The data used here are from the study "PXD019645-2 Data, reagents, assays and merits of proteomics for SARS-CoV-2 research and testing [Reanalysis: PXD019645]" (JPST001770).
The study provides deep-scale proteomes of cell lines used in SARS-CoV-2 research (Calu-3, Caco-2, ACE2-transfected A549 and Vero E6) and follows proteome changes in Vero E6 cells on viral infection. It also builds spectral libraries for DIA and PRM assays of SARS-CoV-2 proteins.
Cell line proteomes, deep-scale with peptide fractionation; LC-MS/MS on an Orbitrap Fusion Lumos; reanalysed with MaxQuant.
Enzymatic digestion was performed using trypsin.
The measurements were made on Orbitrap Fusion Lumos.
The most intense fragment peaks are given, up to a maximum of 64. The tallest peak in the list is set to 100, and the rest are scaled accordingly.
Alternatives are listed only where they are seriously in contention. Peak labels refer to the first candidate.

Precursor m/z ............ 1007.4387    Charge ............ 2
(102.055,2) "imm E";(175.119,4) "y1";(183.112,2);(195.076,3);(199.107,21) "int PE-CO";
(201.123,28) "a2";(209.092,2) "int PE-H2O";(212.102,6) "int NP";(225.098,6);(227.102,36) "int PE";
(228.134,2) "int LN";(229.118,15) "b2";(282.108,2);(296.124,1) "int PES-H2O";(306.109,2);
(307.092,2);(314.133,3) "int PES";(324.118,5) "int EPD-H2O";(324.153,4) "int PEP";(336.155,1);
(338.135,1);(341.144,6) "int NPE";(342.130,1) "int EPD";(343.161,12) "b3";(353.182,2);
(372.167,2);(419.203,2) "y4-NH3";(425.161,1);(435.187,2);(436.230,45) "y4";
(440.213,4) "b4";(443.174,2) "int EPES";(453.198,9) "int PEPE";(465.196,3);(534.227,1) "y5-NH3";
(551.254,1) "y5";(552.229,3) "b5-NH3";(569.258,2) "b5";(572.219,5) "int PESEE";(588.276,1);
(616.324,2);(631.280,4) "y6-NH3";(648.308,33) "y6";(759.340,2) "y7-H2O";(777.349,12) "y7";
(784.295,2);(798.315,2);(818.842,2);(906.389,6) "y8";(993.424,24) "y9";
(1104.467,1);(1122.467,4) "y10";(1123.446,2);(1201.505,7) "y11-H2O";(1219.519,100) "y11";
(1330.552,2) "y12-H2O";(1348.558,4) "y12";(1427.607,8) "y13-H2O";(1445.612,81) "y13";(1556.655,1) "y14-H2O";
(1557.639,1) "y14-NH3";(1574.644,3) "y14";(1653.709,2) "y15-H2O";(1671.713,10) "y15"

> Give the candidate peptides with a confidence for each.
DLNPEPEPESEEPDGGFR [99%]

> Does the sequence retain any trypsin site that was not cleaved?
Count: 0.

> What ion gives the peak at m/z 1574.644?
The signal at m/z 1574.644 is annotated y14: the last 14 residues (EPEPESEEPDGGFR), charge 1+.